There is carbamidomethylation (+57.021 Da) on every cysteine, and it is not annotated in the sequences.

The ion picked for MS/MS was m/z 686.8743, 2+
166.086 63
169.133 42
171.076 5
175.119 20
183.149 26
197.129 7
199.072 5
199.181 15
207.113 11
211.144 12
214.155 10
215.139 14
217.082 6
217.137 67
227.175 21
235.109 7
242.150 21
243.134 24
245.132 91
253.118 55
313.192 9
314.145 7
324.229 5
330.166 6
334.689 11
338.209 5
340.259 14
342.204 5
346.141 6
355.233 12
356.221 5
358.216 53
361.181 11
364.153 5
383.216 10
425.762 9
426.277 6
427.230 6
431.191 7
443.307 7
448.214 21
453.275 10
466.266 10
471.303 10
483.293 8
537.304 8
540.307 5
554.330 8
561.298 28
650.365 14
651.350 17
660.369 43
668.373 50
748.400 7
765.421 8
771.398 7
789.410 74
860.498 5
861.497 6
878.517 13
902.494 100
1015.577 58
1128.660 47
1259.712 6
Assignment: QLLQANPILESF - almost certain, 99%
Modifications: none
Mass error: -4.2 ppm
Explained intensity: 28%
Source protein: Myosin-10 (MYH10, P35580)
Location: 217-228
Organism: Homo sapiens
Observed mass: 1371.734 Da
Peptide ends: one end was not made by the enzyme
Identified fragments: 166.086: y(1); 214.155: a(2); 235.109: y(2)-H2O; 242.150: b(2); 253.118: y(2); 314.145: internal QAN; 324.229: internal PIL; 330.166: internal LES; 338.209: b(3)-NH3; 355.233: b(3); 356.221: internal ILE; 364.153: y(3)-H2O; 427.230: internal LQAN; 466.266: b(4)-NH3; 483.293: b(4); 537.304: b(5)-NH3; 540.307: internal PILES; 554.330: b(5); 650.365: b(6)-H2O; 651.350: b(6)-NH3; 668.373: b(6); 748.400: b(7)-NH3; 765.421: b(7); 860.498: b(8)-H2O; 878.517: b(8)

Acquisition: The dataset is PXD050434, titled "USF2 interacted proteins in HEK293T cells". The sample material stems from Homo sapiens. The sample: strain: HEK293T; material: cells; genotype: overexpression of GFP-USF2; treatment: GFP-Trap pull-down (bait GFP-USF2); extract: GFP-Trap eluate. Digestion was done with trypsin. For these measurements the instrument was Orbitrap Exploris 240 and fragmentation was done by HCD.